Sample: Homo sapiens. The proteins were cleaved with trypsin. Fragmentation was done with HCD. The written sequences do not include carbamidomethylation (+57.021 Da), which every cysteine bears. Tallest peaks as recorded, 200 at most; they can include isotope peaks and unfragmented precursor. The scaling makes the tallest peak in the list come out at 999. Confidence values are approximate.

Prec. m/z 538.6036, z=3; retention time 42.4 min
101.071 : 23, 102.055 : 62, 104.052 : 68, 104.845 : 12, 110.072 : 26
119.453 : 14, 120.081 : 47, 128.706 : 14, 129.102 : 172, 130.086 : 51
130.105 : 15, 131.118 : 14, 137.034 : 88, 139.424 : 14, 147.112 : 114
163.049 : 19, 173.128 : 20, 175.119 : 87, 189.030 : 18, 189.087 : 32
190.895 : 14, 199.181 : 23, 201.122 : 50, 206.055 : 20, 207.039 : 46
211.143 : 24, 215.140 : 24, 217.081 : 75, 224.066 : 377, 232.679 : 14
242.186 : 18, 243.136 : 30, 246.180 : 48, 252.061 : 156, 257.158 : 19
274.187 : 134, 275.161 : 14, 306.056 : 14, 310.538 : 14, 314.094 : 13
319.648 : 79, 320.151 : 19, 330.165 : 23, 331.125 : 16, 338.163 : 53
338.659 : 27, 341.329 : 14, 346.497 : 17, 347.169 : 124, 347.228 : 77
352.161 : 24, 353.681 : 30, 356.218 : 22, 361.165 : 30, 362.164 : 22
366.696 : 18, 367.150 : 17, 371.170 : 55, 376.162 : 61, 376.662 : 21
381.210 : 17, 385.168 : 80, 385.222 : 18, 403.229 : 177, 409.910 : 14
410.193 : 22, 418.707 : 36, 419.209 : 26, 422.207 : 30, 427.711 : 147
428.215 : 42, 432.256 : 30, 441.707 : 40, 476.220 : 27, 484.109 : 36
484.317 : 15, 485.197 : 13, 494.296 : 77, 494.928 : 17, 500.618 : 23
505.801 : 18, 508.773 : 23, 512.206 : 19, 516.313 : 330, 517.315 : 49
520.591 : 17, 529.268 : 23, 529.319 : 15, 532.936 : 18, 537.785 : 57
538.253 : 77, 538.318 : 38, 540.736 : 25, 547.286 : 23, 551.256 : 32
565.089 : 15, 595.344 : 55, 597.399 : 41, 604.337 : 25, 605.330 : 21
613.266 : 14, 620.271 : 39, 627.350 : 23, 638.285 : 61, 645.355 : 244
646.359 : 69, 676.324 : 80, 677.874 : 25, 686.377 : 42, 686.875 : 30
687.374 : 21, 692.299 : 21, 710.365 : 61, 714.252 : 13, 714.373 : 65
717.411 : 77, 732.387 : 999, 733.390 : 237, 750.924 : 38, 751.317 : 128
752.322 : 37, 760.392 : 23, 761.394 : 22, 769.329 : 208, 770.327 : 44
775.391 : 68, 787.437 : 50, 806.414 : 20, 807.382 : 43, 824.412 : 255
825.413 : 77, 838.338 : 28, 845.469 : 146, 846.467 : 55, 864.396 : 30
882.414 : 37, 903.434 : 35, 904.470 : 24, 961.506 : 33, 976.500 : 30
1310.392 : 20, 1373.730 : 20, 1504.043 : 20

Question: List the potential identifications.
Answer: {"(+42.01)-NKHESMISELEVR": "high"}

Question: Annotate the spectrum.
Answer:
175.12 → y1
274.19 → y2
403.23 → y3
516.31 → y4
645.36 → y5
732.39 → y6
366.70 → y6++
845.47 → y7
551.26 → b4
638.29 → b5
319.65 → b5++
769.33 → b6
385.17 → b6++
882.41 → b7
441.71 → b7++
385.22 → y3-H2O
627.35 → y5-H2O
714.37 → y6-H2O
620.27 → b5-H2O
751.32 → b6-H2O
376.16 → b6-H2O++
864.40 → b7-H2O
476.22 → b8-H2O++
540.74 → b9-H2O++
257.16 → a2
173.13 → internal IS-CO
189.09 → internal ES-CO
201.12 → internal IS
217.08 → internal ES
330.17 → internal ISE
102.06 → immonium E
104.05 → immonium M
110.07 → immonium H
320.15 → b5++ M+1
376.66 → b6-H2O++ M+1
517.32 → y4 M+1
646.36 → y5 M+1
733.39 → y6 M+1
752.32 → b6-H2O M+1
770.33 → b6 M+1
846.47 → y7 M+1

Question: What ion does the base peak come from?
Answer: m/z 732.387: y6, the last 6 residues (SELEVR), charge 1+.

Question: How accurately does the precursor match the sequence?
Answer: Calc. m/z 538.6032, error +0.7 ppm.

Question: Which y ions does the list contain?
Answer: y1, y2, y3, y4, y5, y6 and y7.

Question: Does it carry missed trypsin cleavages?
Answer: 1, on the C-terminal side of K2.